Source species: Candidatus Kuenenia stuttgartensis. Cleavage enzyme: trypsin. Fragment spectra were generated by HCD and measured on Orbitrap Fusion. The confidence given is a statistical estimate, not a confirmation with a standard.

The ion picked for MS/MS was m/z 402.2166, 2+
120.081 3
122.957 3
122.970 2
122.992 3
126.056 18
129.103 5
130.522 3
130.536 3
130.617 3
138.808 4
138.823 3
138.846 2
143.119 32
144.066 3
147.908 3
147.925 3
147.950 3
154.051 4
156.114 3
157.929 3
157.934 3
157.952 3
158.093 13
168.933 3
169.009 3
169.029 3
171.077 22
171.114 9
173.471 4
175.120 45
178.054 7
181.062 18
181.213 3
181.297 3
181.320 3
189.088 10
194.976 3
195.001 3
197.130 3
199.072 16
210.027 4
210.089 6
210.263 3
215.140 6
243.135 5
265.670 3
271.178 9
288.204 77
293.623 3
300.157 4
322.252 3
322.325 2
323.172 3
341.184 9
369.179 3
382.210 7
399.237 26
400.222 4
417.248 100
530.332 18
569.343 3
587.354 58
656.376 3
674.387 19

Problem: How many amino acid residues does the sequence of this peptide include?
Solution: It has 7 residues.

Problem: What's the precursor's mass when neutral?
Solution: Using (m/z − 1.00728) × 2, the mass is 802.419 Da.

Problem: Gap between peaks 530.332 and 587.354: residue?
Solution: Difference 57.022, in line with glycine (G) (residue mass 57.021).

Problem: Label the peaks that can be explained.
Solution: y1 +R (175.120), y2 +L (288.204), y3 +E (417.248), y4 +L (530.332), y4^2 (265.670), y5 +G (587.354), y6 +S (674.387), y1-17 (158.093), y2-17 (271.178), y3-18 (399.237), y3-17 (400.222), y5-18 (569.343), y6-18 (656.376), b2-18 (199.072), b4-18 (369.179), a2 (189.088), internal GL-28 (143.119), internal GL (171.114), internal LE-28 (215.140), internal LE (243.135), internal GLE (300.157)

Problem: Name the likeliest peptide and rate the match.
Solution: ESGLELR (firm)

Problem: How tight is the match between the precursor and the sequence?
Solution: Error +0.2 ppm vs. calculated m/z 402.2165.

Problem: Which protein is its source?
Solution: Homoserine dehydrogenase (hom, Q1Q4Z4, Kuenenia stuttgartiensis), residues 257 to 263.

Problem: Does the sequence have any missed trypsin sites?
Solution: Zero missed sites.

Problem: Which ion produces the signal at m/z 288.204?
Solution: m/z 288.204 is due to y2, that is, the last 2 residues (LR), charge 1+.